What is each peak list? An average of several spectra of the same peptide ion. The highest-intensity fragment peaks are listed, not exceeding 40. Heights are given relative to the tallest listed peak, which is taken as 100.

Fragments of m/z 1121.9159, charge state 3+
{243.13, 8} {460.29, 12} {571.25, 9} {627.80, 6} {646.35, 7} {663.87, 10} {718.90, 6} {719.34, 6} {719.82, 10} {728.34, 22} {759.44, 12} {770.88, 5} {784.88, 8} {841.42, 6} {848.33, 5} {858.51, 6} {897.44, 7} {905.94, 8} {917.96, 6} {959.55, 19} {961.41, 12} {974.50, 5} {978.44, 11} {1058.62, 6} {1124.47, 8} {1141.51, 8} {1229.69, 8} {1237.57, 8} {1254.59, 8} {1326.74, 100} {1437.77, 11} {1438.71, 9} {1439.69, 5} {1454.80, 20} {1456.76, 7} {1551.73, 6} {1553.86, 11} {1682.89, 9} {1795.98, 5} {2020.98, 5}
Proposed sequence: QHGHEEFIYLSGGILEVQPGNVTVLADTAIR (confident, 99%)
Mods: none
Intensity explained: 92%
Bond coverage: 16 of 30
Protein: ATP synthase epsilon chain (atpC, P0A6E6)
Position in protein: 56-86
Fragment assignments: 243.13 is int(LE), 460.29 is y4, 571.25 is b9 2+, 627.80 is b10 2+, 646.35 is y6, 663.87 is y13 2+, 718.90 is y14-H2O 2+, 719.34 is b13-H2O 2+, 719.82 is b13-NH3 2+, 728.34 is b13 2+, 759.44 is y7, 784.88 is b14 2+, 841.42 is b15 2+, 848.33 is b7-NH3, 858.51 is y8, 897.44 is b16-NH3 2+, 905.94 is b16 2+, 959.55 is y9, 961.41 is b8-NH3, 978.44 is b8, 1058.62 is y10, 1124.47 is b9-NH3, 1141.51 is b9, 1229.69 is y12, 1237.57 is b10-NH3, 1254.59 is b10, 1326.74 is y13, 1437.77 is y14-NH3, 1454.80 is y14, 1551.73 is b14-NH3, 1553.86 is y15, 1682.89 is y16, 1795.98 is y17, 2020.98 is b18-NH3

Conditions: The biological source of the sample is Escherichia coli. Peptides were fragmented with HCD.